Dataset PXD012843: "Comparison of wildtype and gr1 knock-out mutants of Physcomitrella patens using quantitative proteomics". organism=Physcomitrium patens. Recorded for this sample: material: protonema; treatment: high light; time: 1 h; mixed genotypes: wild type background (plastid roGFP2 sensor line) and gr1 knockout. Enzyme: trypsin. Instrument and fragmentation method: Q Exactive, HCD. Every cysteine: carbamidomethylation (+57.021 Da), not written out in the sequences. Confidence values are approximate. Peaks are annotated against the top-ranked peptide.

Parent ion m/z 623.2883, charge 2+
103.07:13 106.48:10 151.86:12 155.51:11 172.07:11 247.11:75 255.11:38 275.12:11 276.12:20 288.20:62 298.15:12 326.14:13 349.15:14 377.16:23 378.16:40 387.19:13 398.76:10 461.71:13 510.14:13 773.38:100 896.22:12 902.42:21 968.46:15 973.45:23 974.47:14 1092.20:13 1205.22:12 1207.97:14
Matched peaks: 288.20 [y2 +LR] | 773.38 [y7] | 387.19 [y7++] | 902.42 [y8 +E] | 973.45 [y9 +A] | 172.07 [b2 +GN] | 255.11 [b3-H2O] | 326.14 [b4-H2O]
Sequence: GNTAEPSDADLR (0.90)
Formula: C49H80N16O22 | Calculated monoisotopic mass: 1244.5633 Da | Mass error: -1.0 ppm | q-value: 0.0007 | From protein: AMP-dependent synthetase/ligase domain-containing protein (LOC112295703, A0A2K1IYW8) | Position in protein: 656-667 | Residues the ladder does not order: G1-N2, P6-D10, L11-R12